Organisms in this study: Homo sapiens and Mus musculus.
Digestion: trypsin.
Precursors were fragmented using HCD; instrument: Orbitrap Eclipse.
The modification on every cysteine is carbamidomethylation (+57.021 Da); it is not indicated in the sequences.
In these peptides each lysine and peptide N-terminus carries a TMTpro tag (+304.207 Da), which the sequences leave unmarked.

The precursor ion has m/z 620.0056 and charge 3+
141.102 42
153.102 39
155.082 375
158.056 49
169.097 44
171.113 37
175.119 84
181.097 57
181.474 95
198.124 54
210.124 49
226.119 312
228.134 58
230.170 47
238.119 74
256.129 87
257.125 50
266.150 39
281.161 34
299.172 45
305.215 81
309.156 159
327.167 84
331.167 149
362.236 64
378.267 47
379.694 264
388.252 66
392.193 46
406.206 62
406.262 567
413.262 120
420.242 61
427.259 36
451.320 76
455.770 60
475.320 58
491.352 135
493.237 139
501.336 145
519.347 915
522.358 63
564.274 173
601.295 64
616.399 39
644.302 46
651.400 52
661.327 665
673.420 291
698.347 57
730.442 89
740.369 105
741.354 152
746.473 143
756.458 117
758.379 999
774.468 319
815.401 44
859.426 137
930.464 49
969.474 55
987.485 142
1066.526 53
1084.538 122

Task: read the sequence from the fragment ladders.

The precursor has m/z 620.0056 and charge 3+, which gives a neutral mass of 1856.995 Da.

Starting from water plus a proton (19.018), the y series reads from the C-terminus:
y1 175.119: +156.101 = R
y 406.206: +231.087 = a gap consistent with A + C(+57.02)
y 493.237: +87.031 = S
y 564.274: +71.037 = A
y 661.327: +97.053 = P
y 758.379: +97.052 = P
y 859.426: +101.047 = T
y 930.464: +71.038 = A
y 987.485: +57.021 = G
y 1084.538: +97.053 = P
From the last y ion to the intact peptide (MH+): 773.46 = residues left unassigned

The b-ion series, read from the N-terminus, with a start of 1.007 (one proton):
b1 406.262: +405.255 = T with the terminal +304.21
b2 519.347: +113.085 = L/I
b3 616.399: +97.052 = P
b4 673.420: +57.021 = G
b5 774.468: +101.048 = T

Sequence with mass gaps: TLPGTPGATPPAS(231.087 Da)R. I and L are not distinguished.

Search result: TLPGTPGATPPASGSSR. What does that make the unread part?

231.087 = GSS (calculated 231.086)
The peptide's calculated mass is 1856.992 Da.

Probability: 0.99
Ion assignments: 758.38 (y8), 519.35 (b2), 661.33 (y7), 406.26 (b1), 155.08 (PG internal), 774.47 (b5), 226.12 (PGA internal), 673.42 (b4), 379.69 (y8 2+), 564.27 (y6), 741.35 (y8-NH3), 331.17 (y7 2+), 501.34 (b2-H2O), 746.47 (a5), 987.49 (y11), 493.24 (y5), 859.43 (y9), 491.35 (a2), 1084.54 (y12), 756.46 (b5-H2O), 740.37 (y8-H2O), 256.13 (PGT internal), 327.17 (TPGA internal), 175.12 (y1), 305.22 (tag ion), 238.12 (y5-H2O 2+), 406.21 (y4), 969.47 (y11-H2O), 1066.53 (y12-H2O), 930.46 (y10), 378.27 (a1), 644.30 (y7-NH3), 169.10 (PA internal), 141.10 (PA-CO internal), 266.15 (PPA internal), 616.40 (b3)